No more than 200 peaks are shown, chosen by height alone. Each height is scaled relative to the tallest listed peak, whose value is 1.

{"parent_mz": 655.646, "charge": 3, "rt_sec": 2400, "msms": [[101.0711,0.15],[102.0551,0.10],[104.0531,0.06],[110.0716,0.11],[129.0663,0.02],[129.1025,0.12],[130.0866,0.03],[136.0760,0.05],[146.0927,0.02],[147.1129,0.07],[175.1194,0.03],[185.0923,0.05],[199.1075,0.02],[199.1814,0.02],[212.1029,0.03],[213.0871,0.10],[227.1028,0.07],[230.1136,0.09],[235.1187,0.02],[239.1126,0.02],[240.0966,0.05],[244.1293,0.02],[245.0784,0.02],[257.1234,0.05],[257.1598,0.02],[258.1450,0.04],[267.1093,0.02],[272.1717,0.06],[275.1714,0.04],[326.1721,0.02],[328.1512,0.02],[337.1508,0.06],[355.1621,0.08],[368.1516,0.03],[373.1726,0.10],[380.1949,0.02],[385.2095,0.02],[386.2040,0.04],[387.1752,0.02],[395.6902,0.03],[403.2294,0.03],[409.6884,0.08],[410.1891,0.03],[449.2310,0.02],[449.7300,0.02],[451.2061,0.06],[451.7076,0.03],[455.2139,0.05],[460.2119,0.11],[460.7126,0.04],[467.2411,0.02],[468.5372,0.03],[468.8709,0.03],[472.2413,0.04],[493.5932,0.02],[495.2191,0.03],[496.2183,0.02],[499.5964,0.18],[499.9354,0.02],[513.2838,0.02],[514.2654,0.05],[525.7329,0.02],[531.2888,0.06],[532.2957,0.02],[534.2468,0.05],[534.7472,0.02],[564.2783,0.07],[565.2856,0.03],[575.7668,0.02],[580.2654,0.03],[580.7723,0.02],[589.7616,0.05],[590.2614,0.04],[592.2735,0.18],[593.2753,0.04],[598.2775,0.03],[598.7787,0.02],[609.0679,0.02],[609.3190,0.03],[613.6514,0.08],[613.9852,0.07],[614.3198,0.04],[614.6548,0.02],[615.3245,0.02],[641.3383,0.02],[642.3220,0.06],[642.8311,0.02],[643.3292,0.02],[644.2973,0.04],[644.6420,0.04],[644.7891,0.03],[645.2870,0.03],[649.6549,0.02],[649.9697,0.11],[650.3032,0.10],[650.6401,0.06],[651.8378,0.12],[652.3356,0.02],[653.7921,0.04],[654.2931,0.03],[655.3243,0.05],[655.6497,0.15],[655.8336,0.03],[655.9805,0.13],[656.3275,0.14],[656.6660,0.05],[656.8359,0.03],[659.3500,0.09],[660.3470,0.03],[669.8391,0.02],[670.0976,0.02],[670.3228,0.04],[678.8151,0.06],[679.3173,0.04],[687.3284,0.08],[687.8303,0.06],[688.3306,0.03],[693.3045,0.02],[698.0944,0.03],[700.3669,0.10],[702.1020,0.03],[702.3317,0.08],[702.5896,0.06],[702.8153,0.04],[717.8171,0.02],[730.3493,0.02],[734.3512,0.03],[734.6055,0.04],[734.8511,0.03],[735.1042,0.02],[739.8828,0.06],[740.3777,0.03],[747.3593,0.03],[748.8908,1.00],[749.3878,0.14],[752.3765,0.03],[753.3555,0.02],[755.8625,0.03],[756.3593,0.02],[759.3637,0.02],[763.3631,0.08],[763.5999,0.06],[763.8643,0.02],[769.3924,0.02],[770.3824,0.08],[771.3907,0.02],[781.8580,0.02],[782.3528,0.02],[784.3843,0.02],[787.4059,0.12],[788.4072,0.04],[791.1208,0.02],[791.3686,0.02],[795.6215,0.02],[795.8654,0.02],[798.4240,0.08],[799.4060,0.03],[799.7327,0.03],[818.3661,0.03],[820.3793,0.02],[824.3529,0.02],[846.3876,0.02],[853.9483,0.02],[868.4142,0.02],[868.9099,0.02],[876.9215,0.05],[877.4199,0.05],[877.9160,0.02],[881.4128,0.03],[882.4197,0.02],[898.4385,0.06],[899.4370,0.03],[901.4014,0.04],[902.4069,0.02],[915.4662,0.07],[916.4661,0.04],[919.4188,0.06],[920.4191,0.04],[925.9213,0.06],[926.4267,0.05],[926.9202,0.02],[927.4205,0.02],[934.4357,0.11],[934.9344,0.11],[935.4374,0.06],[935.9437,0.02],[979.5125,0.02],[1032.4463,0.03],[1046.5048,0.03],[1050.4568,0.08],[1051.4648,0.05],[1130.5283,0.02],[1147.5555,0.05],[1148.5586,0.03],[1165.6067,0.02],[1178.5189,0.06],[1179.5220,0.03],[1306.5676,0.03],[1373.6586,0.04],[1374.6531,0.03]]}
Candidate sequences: {"PDIEHPETMQQQQQQK": 0.99}
Chemical formula: C81H129N25O30S
Monoisotopic mass: 1963.9058 Da
Explained intensity: 49%
Observed mass: 1963.916 Da
Order not shown by the fragments: P6-E7
Peak annotations:
ion	m/z
immonium Q	101.0711
immonium E	102.0551
immonium M	104.0531
immonium H	110.0716
y1-H2O	129.1025
y1-NH3	130.0866
y1	147.1129
a2	185.0923
PE-CO internal	199.1075
b2	213.0871
PE internal	227.1028
HP internal	235.1187
EH-CO internal	239.1126
QQ internal	257.1234
y2-H2O	257.1598
y2-NH3	258.1450
EH internal	267.1093
y2	275.1714
b3	326.1721
PET internal	328.1512
IEH internal	380.1949
y3-NH3	386.2040
y3	403.2294
b7^2	409.6884
b7^2+i	410.1891
b8-H2O^2	451.2061
b8-H2O^2+i	451.7076
b4	455.2139
b8^2	460.2119
b8^2+i	460.7126
DIEH internal	495.2191
DIEH internal+i	496.2183
y4-NH3	514.2654
b9^2	525.7329
y4	531.2888
y4+i	532.2957
a5	564.2783
a5+i	565.2856
b10^2	589.7616
b10^2+i	590.2614
b5	592.2735
b5+i	593.2753
y5-NH3	642.3220
y5-NH3+i	643.3292
b11-H2O^2	644.7891
b11-H2O^2+i	645.2870
prec-NH3^3	649.9697
prec-NH3^3+i	650.3032
prec-NH3^3+2i	650.6401
b11^2	653.7921
b11^2+i	654.2931
y5	659.3500
y11-NH3^2	678.8151
y11-NH3^2+i	679.3173
y11^2	687.3284
y11^2+i	687.8303
y11^2+2i	688.3306
b12^2	717.8171
y12^2	755.8625
y12^2+i	756.3593
y6-NH3	770.3824
y6-NH3+i	771.3907
y6	787.4059
y6+i	788.4072
b7	818.3661
y13^2	820.3793
y14-NH3^2	868.4142
y14-NH3^2+i	868.9099
y14^2	876.9215
y14^2+i	877.4199
y14^2+2i	877.9160
y7-NH3	898.4385
y7-NH3+i	899.4370
b8-H2O	901.4014
b8-H2O+i	902.4069
y7	915.4662
y7+i	916.4661
b8	919.4188
b8+i	920.4191
y15-NH3^2	925.9213
y15-NH3^2+i	926.4267
y15-NH3^2+2i	926.9202
y15-NH3^2+3i	927.4205
y15^2	934.4357
y15^2+i	934.9344
y15^2+2i	935.4374
y15^2+3i	935.9437
b9-H2O	1032.4463
y8	1046.5048
b9	1050.4568
b9+i	1051.4648
y9-NH3	1130.5283
y9	1147.5555
y9+i	1148.5586
b10	1178.5189
b10+i	1179.5220
b11	1306.5676
y11	1373.6586
y11+i	1374.6531

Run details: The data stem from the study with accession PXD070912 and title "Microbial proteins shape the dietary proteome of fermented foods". Sample details: material: tempeh; extract: SDS lysate, S-Trap tryptic peptides. The proteins had been digested by trypsin. Setup: Orbitrap Exploris 480, HCD.